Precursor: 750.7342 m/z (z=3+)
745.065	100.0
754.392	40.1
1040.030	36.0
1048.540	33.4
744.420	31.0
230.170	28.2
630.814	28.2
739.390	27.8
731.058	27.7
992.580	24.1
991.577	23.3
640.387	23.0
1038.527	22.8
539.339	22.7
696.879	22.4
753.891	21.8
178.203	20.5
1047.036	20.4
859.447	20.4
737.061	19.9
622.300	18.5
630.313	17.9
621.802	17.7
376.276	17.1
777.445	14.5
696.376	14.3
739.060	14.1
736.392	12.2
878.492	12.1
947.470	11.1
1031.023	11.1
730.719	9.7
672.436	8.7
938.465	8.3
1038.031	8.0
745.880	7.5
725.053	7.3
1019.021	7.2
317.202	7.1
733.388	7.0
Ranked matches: {"[TMT6plex]-SVGRDDREDITHTYK[TMT6plex]": "almost certain, 99%"}
Modifications: a TMT 6/10/11-plex tag on the N-terminus and a TMT 6/10/11-plex tag on K15 | Chemical formula: C90[13C]8H158N26[15N]2O32 | Theoretical neutral mass: 2249.1806 Da | Intensity explained: 53% | Bonds covered: 9 of 14 | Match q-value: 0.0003 | Protein: Protein-glutamine gamma-glutamyltransferase 2 (Tgm2, P21981) | Position in protein: 430-444 | Taxon: Mus musculus | Measured neutral mass: 2249.181 Da | Stretches of unproven order: V2-D5, R7-D9
Marked peaks:
745.065	100.0 (parent-NH3^3)
754.392	40.1 (unassigned)
1040.030	36.0 (unassigned)
1048.540	33.4 (unassigned)
744.420	31.0 (b5)
230.170	28.2 (whole tag)
630.814	28.2 (unassigned)
739.390	27.8 (unassigned)
731.058	27.7 (unassigned)
992.580	24.1 (y6 13C)
991.577	23.3 (y6)
640.387	23.0 (y3)
1038.527	22.8 (unassigned)
539.339	22.7 (y2)
696.879	22.4 (y9^2 13C)
753.891	21.8 (y10^2)
178.203	20.5 (unassigned)
1047.036	20.4 (unassigned)
859.447	20.4 (b6)
737.061	19.9 (unassigned)
622.300	18.5 (b9-NH3^2 13C)
630.313	17.9 (b9^2)
621.802	17.7 (b9-NH3^2)
376.276	17.1 (y1)
777.445	14.5 (y4)
696.376	14.3 (y9^2)
739.060	14.1 (unassigned)
736.392	12.2 (unassigned)
878.492	12.1 (y5)
947.470	11.1 (unassigned)
1031.023	11.1 (unassigned)
730.719	9.7 (unassigned)
672.436	8.7 (unassigned)
938.465	8.3 (unassigned)
1038.031	8.0 (unassigned)
745.880	7.5 (unassigned)
725.053	7.3 (unassigned)
1019.021	7.2 (unassigned)
317.202	7.1 (b1)
733.388	7.0 (unassigned)

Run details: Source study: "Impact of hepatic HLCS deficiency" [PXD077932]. Source organism: Mus musculus. The protease here was trypsin. Acquisition: HCD on Orbitrap Fusion Lumos.